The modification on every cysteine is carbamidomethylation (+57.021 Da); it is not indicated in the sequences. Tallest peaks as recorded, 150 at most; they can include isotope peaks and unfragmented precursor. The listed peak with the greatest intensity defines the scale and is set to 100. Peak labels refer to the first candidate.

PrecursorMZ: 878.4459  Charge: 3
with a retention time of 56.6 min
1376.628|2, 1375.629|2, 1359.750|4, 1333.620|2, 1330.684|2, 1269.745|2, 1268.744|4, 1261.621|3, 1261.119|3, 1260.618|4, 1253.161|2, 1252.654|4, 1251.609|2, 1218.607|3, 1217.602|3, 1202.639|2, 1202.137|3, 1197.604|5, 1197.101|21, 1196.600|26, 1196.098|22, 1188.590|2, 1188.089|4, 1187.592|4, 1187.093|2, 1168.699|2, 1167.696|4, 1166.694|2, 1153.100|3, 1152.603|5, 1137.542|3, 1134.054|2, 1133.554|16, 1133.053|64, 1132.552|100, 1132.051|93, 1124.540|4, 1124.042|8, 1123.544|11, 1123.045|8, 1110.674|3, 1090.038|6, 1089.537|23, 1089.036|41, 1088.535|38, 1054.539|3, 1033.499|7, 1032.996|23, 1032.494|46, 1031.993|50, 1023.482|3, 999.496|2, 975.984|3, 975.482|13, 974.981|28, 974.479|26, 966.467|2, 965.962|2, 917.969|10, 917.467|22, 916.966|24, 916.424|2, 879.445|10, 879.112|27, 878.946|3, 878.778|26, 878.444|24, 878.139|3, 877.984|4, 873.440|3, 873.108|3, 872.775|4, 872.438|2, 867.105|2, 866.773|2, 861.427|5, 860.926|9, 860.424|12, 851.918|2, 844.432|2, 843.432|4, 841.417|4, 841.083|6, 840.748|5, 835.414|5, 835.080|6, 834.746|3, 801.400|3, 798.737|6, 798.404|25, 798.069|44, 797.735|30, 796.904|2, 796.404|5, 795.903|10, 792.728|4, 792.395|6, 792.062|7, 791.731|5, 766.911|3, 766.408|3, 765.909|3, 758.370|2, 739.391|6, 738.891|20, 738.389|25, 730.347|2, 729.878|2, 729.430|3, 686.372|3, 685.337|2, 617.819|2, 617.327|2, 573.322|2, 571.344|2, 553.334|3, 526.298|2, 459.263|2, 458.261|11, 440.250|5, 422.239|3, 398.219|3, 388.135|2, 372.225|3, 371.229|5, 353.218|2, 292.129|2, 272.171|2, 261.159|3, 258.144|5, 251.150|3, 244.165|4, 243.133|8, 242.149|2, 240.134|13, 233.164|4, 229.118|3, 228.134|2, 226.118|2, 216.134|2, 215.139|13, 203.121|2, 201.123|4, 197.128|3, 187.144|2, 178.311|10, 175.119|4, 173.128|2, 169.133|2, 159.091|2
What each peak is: 1132.55 is y18(2+)+i; 1132.05 is y18(2+); 1133.05 is y18(2+)+2i; 1031.99 is y16(2+); 1032.49 is y16(2+)+i; 798.07 is y19(3+)+i; 1089.04 is y17(2+)+i; 1088.54 is y17(2+); 797.74 is y19(3+); 974.98 is y15(2+)+i; 879.11 is parent(3+)+2i; 974.48 is y15(2+); 1196.60 is y19(2+)+i; 878.78 is parent(3+)+i; 798.40 is y19(3+)+2i; 738.39 is y11(2+); 916.97 is y14(2+); 878.44 is parent(3+); 1089.54 is y17(2+)+2i; 1033.00 is y16(2+)+2i; 917.47 is y14(2+)+i; 1196.10 is y19(2+); 1197.10 is y19(2+)+2i; 738.89 is y11(2+)+i; 1133.55 is y18(2+)+3i; 240.13 is int. EK-H2O; 975.48 is y15(2+)+2i; 215.14 is a2; 860.42 is y13(2+); 458.26 is b4; 1123.54 is y18-H2O(2+)+i; 917.97 is y14(2+)+2i; 879.45 is parent(3+)+3i; 795.90 is y12(2+); 860.93 is y13(2+)+i; 243.13 is b2; 1124.04 is y18-H2O(2+)+2i; 1123.05 is y18-H2O(2+); 1033.50 is y16(2+)+3i; 798.74 is y19(3+)+3i; 739.39 is y11(2+)+2i; 841.08 is y20(3+)+i; 1090.04 is y17(2+)+3i; 1197.60 is y19(2+)+3i; 258.14 is int. EK; 440.25 is b4-H2O; 861.43 is y13(2+)+2i; 840.75 is y20(3+); 796.40 is y12(2+)+i; 371.23 is b3; 201.12 is int. SI; 1188.09 is y19-NH3(2+)+i; 1187.59 is y19-NH3(2+); 175.12 is y1; 1260.62 is y20(2+); 841.42 is y20(3+)+2i; 1124.54 is y18-H2O(2+)+3i; 872.78 is parent-NH3(3+); 1217.60 is y9-NH3; 1023.48 is y16-NH3(2+); 553.33 is b5-H2O; 686.37 is b6; 873.44 is parent-NH3(3+)+2i; 873.11 is parent-NH3(3+)+i; 975.98 is y15(2+)+3i; 801.40 is b7; 1054.54 is y8-NH3; 1218.61 is y9-NH3+i; 229.12 is int. ID; 1261.12 is y20(2+)+i; 1261.62 is y20(2+)+2i; 729.88 is y11-NH3(2+); 796.90 is y12(2+)+2i; 173.13 is int. SI-CO; 1188.59 is y19-NH3(2+)+2i; 242.15 is int. QL; 1251.61 is y20-H2O(2+); 685.34 is y5-NH3; 571.34 is b5; 872.44 is parent-H2O(3+); 965.96 is y15-NH3(2+); 851.92 is y13-NH3(2+); 1187.09 is y19-H2O(2+); 966.47 is y15-NH3(2+)+i; 292.13 is int. YQ; 459.26 is b4+i; 216.13 is int. KS; 573.32 is y4; 617.82 is y9(2+); 1330.68 is y10-NH3; 353.22 is b3-H2O
Candidates:
* LEKSIDDLEDQLYQQLEQNRR	0.99
PTMs: none
Elemental formula: C111H181N33O41
Precursor error: +2.5 ppm
Share of listed intensity explained: 87%
From protein: Isoform 5 of Tropomyosin alpha-1 chain (TPM1, P09493-5)
Residues: 213-233

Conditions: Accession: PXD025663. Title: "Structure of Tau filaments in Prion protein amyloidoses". The sample was prepared from Homo sapiens. Experimental condition: material: frontal cortex; clinical group: Alzheimer disease; extract: sarkosyl-insoluble Tau fraction. For digestion, trypsin was used. Mass spectrometer Orbitrap Fusion Lumos, fragmentation HCD.